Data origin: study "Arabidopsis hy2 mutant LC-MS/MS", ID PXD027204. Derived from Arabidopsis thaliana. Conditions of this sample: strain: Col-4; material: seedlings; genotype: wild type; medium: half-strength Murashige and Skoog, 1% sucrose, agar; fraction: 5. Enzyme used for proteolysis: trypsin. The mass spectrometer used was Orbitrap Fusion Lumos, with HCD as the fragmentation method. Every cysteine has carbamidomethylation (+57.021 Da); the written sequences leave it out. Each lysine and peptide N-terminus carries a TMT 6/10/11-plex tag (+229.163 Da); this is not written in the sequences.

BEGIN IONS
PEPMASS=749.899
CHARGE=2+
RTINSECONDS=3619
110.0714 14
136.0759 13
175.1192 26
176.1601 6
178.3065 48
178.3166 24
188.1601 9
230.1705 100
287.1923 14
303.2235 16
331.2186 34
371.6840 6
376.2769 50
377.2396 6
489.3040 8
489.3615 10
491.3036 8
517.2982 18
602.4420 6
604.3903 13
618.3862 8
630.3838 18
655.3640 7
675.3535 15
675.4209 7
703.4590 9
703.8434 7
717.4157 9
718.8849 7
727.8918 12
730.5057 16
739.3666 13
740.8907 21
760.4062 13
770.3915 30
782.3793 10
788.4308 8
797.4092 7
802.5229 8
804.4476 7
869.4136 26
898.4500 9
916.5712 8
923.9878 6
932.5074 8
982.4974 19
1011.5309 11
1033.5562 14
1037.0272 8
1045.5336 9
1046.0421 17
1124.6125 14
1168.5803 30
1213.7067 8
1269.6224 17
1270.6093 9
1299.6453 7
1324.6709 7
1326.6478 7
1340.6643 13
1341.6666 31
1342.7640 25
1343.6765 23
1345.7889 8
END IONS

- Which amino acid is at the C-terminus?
  R = arginine.

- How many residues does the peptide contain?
  Residue count: 11.

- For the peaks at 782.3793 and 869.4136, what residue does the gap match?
  The gap comes to 87.0343. The residue that fits is serine (S), residue mass 87.0320.

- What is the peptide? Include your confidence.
  1. TWLSSAGTYQR	99%

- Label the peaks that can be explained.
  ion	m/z
whole tag	230.17
b1	331.22
y10	1168.58
y8	869.41
y1	175.12
precursor-H2O++	740.89
y9	982.50
b3	630.38
b2	517.30
a1	303.22
b8	1033.56
Y immonium	136.08
y7	782.38
b4	717.42
b7	932.51
a2	489.30
b10	1324.67
b5	804.45
Apparently also in the isolation window: GPAEADQLLK, charge 2, m/z 750.45; its peaks: y1 376.28, y2 489.36, y3 602.44, b5 655.36, y4 730.51, b6 770.39, b7 898.45, y6 916.57, b8 1011.53, b9 1124.61, y9 1213.71